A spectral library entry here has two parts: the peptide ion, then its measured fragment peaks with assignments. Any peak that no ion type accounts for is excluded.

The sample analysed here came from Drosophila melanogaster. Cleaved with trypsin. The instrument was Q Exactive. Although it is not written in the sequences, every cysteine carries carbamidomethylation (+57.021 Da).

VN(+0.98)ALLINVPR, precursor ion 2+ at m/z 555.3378
picco 157.134 int. 9 <AL-CO internal>
picco 159.076 int. 3 <N(+0.98)A-CO internal>
picco 175.119 int. 13 <y1>
picco 185.128 int. 3 <AL internal>
picco 187.072 int. 6 <N(+0.98)A internal>
picco 187.107 int. 12 <a2>
picco 199.181 int. 6 <LL-CO internal>
picco 214.119 int. 8 <NV internal>
picco 215.102 int. 46 <b2>
picco 227.175 int. 2 <LL internal>
picco 228.133 int. 3 <IN internal>
picco 255.146 int. 16 <y2-NH3>
picco 258.145 int. 3 <a3>
picco 272.172 int. 22 <y2>
picco 286.139 int. 56 <b3>
picco 298.213 int. 3 <ALL internal>
picco 300.154 int. 15 <N(+0.98)AL internal>
picco 327.202 int. 2 <INV internal>
picco 341.220 int. 4 <LIN internal>
picco 371.235 int. 15 <y3>
picco 399.223 int. 13 <b4>
picco 413.241 int. 12 <N(+0.98)ALL internal>
picco 485.283 int. 39 <y4>
picco 512.307 int. 4 <b5>
picco 598.367 int. 84 <y5>
picco 711.451 int. 100 <y6>
picco 824.532 int. 26 <y7>
picco 895.575 int. 38 <y8>
picco 1010.597 int. 20 <y9>
Chance of being right: 0.99

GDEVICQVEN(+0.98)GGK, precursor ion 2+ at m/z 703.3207
picco 101.071 int. 5 <imm. Q>
picco 102.055 int. 15 <imm. E>
picco 129.102 int. 13 <y1-H2O>
picco 130.085 int. 4 <y1-NH3>
picco 145.061 int. 11 <a2>
picco 147.113 int. 4 <y1>
picco 173.056 int. 48 <b2>
picco 201.124 int. 6 <EV-CO internal>
picco 204.135 int. 5 <y2>
picco 229.118 int. 15 <EV internal>
picco 245.075 int. 4 <DE internal>
picco 261.155 int. 22 <y3>
picco 284.088 int. 5 <b3-H2O>
picco 289.096 int. 16 <CQ internal>
picco 302.098 int. 87 <b3>
picco 359.154 int. 4 <y4-NH3>
picco 373.172 int. 17 <a4>
picco 376.182 int. 47 <y4>
picco 388.164 int. 7 <CQV internal>
picco 401.167 int. 44 <b4>
picco 487.215 int. 8 <y5-H2O>
picco 503.243 int. 4 <y9++>
picco 505.225 int. 33 <y5>
picco 604.292 int. 19 <y6>
picco 715.323 int. 7 <y7-NH3>
picco 732.355 int. 6 <y7>
picco 874.378 int. 6 <y8-H2O>
picco 875.349 int. 9 <y8-NH3>
picco 892.380 int. 100 <y8>
picco 1005.469 int. 63 <y9>
picco 1104.539 int. 8 <y10>
Chance of being right: 0.99